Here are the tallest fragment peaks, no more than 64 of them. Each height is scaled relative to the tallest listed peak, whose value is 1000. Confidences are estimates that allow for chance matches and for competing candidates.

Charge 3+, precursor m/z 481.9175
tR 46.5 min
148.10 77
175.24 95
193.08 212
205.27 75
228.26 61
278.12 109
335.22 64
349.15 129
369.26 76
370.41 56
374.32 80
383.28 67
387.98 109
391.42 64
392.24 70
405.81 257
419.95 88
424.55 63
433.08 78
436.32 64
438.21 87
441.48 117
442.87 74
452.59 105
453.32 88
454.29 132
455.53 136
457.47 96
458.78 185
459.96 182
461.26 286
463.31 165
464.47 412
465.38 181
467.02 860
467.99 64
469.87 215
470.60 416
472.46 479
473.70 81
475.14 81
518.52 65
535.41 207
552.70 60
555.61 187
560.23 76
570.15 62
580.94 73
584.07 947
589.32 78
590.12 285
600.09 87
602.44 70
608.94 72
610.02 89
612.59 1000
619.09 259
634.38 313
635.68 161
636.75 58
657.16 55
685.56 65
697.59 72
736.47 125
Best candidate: (cam)-YGGPQHIVGSPFK
Probability correct: 0.75
Also possible: none
Labelled peaks: 193.08 a1, 278.12 b2, 335.22 b3, 349.15 b6^2, 391.42 y3, 405.81 b7^2, 442.87 y8^2, 455.53 b8^2, 461.26 y4-NH3, 535.41 y5, 555.61 y10^2, 560.23 b5, 584.07 y11^2, 612.59 y12^2, 634.38 y6

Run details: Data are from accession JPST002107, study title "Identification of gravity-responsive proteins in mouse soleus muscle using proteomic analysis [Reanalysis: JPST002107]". organism=Mus musculus. The sample: strain: C57BL/6J; material: soleus muscle; treatment: hypergravity. Cleaved with trypsin. Data acquired on LTQ Orbitrap Elite. Fragment masses are of low resolution, good to about 0.5 m/z.